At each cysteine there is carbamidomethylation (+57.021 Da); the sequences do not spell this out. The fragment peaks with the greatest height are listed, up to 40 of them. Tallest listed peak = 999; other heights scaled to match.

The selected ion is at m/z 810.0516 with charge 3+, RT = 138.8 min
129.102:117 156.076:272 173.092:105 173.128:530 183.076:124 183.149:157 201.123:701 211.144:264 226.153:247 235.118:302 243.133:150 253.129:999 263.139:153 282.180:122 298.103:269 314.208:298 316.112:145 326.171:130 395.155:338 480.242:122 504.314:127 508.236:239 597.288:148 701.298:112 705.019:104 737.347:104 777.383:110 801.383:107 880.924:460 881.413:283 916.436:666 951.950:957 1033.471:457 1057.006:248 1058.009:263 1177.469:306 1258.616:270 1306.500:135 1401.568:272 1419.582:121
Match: EADPLAASEASQPKPCPPEVTPH - 0.90
Formula: C104H162N28O37S; Share of listed intensity explained: 76%
Annotated peaks:
253.129,y2
951.950,y18^2
201.123,int. VT
916.436,y17^2
173.128,int. VT-CO
880.924,y16^2
1033.471,y9
395.155,b4-H2O
235.118,y2-H2O
156.076,y1
1258.616,y11
298.103,b3-H2O
211.144,int. PL
1057.006,y20^2
226.153,int. PK
508.236,b5-H2O
183.149,int. PL-CO
597.288,b6
316.112,b3
326.171,int. DPL
183.076,b2-H2O
282.180,int. PLA
173.092,a2
705.019,y20^3
737.347,y13^2

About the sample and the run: Sample species: Homo sapiens. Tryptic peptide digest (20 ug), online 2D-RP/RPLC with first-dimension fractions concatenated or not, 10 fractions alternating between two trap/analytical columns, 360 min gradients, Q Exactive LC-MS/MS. Sample details: fraction: 07. MS/MS fragmentation: HCD.